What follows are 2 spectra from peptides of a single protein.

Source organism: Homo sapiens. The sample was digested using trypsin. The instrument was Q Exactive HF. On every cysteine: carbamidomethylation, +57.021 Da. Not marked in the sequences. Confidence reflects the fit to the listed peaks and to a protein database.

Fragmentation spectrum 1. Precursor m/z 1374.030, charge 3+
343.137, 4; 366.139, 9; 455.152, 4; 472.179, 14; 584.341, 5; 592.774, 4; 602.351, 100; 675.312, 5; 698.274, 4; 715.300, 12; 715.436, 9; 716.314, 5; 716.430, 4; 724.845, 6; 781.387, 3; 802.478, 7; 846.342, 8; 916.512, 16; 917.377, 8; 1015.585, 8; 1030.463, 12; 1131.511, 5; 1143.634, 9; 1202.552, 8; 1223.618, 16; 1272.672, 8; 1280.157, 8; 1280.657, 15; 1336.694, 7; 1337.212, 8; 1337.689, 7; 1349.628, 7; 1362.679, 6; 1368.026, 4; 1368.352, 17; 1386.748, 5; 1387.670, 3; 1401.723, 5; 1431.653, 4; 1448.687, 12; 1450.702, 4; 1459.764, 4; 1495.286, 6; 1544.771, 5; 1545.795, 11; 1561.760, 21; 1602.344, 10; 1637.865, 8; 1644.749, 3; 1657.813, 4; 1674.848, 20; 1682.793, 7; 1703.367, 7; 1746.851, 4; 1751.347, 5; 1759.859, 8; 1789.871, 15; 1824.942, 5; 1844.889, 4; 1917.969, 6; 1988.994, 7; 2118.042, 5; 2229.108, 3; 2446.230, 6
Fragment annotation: {"602.351": "y6+", "715.436": "y7+ +L", "916.512": "y9+ +NS", "1015.585": "y10+ +V", "1143.634": "y11+ +Q", "1272.672": "y12+ +E", "1401.723": "y13+ +E", "1789.871": "y16+ +DIC", "1917.969": "y17+ +K", "1988.994": "y18+ +A", "2118.042": "y19+ +E", "1336.694": "y24++", "1459.764": "y26++ +FV", "1495.286": "y27++ +A", "1545.795": "y28++ +T", "1602.344": "y29++ +L", "1637.865": "y30++ +A", "1824.942": "y33++ +KDM", "343.137": "b3+ +NNN", "472.179": "b4+ +E", "715.300": "b6+ +KD", "846.342": "b7+ +M", "917.377": "b8+ +A", "1030.463": "b9+ +L", "1131.511": "b10+ +T", "1202.552": "b11+ +A", "1349.628": "b12+ +F", "675.312": "b12++", "1448.687": "b13+ +V", "724.845": "b13++", "1561.760": "b14+ +L", "781.387": "b14++", "1674.848": "b15+ +I", "2446.230": "b22+", "1223.618": "b22++", "1280.157": "b23++ +I", "1759.859": "b31++", "584.341": "y6-H2O+", "455.152": "b4-NH3+", "698.274": "b6-NH3+", "592.774": "b11-H2O++", "1431.653": "b13-NH3+", "1657.813": "b15-NH3+", "1751.347": "b31-NH3++", "1368.026": "precursor-H2O+++", "1368.352": "precursor-NH3+++", "1280.657": "b23++ isotope"}
Interpretation: NNNEKDMALTAFVLISLQEAKDICEEQVNSLPGSITK (confidence 99%)

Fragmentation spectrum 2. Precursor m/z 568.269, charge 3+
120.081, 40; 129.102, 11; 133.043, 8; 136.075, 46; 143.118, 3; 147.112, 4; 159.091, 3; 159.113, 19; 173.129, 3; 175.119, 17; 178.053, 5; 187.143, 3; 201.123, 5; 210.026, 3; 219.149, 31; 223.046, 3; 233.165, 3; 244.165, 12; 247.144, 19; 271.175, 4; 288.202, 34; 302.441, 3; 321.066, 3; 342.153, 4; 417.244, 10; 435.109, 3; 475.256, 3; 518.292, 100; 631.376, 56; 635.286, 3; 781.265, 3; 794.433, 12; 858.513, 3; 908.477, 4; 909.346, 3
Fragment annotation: {"175.119": "y1+ +R", "288.202": "y2+ +L", "417.244": "y3+ +E", "518.292": "y4+ +T", "631.376": "y5+ +I", "794.433": "y6+ +Y", "908.477": "y7+ +N", "247.144": "b2+ +VF", "475.256": "b4+ +LD", "635.286": "b5+ +C", "909.346": "b7+ +CN", "271.175": "y2-NH3+", "219.149": "a2+", "321.066": "int. CC", "435.109": "int. CCN", "120.081": "immonium F", "133.043": "immonium C(cam)", "136.075": "immonium Y"}
Interpretation: VFLDCCNYITELR (confidence 99%)

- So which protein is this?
  Complement C3 (C3, P01024).